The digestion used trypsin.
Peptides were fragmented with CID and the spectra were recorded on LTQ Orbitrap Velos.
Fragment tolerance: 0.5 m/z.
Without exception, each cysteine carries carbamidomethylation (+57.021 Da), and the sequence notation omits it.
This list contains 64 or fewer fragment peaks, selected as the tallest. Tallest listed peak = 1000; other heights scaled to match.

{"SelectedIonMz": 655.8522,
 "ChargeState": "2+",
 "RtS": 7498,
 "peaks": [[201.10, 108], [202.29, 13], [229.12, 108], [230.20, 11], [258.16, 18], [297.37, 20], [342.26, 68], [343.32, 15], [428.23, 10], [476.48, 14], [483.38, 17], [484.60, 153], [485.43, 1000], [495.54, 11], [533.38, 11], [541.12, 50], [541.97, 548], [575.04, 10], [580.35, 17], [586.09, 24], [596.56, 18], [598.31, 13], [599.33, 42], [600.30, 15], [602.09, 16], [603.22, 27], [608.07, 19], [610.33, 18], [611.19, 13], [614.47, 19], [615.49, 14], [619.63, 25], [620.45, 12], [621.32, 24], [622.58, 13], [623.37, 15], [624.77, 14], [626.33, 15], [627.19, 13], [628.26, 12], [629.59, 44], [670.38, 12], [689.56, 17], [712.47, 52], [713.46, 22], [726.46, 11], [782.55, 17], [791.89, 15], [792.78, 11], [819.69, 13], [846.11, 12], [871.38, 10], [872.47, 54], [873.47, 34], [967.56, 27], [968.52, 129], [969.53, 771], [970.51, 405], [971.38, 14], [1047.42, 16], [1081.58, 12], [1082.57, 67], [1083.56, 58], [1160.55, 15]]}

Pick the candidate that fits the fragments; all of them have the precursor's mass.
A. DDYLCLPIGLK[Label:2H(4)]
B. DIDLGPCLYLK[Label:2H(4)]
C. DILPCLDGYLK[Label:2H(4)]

Select C (DILPCLDGYLK[Label:2H(4)]). b and y ion matches: 4 for A, 10 for B and 13 for C.

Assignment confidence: 99%
Peak annotations: 201.10: a2+, 229.12: b2+, 342.26: b3+, 485.43: y8++, 541.97: y9++, 872.47: y7+, 873.47: y7+ M+1, 969.53: y8+, 970.51: y8+ M+1, 1082.57: y9+, 1083.56: y9+ M+1